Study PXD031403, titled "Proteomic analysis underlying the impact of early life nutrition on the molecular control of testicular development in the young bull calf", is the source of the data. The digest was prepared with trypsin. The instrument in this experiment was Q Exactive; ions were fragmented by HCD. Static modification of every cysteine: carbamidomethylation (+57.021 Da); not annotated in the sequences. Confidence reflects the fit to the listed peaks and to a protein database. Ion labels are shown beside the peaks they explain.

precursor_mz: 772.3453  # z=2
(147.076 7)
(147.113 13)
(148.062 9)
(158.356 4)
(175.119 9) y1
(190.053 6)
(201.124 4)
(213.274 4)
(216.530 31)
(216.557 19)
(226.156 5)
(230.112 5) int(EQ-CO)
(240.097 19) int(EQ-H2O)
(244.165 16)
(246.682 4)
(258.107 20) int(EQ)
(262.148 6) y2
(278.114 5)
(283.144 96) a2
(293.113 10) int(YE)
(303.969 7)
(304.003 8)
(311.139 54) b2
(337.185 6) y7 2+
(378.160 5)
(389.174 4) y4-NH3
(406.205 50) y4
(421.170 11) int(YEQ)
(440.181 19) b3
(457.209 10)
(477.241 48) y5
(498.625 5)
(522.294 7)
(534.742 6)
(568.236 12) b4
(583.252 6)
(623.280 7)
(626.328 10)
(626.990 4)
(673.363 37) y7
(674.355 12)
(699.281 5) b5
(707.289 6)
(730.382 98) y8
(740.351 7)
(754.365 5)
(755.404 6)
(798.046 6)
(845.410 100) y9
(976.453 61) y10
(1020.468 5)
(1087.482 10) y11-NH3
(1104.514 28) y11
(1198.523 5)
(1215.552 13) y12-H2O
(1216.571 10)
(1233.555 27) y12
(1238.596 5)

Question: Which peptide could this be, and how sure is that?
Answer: FYEQMN(+0.98)GPVAGSSR 0.99

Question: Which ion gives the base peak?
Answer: The ion y9 accounts for m/z 845.410: the last 9 residues (NGPVAGSSR), charge 1+.

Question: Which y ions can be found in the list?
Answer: y1, y2, y4, y5, y7, y8, y9, y10, y11 and y12.

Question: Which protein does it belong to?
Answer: Elongation factor 1-delta (EEF1D, A5D989), residues 25 to 38 (other genes whose proteins hold it: 1).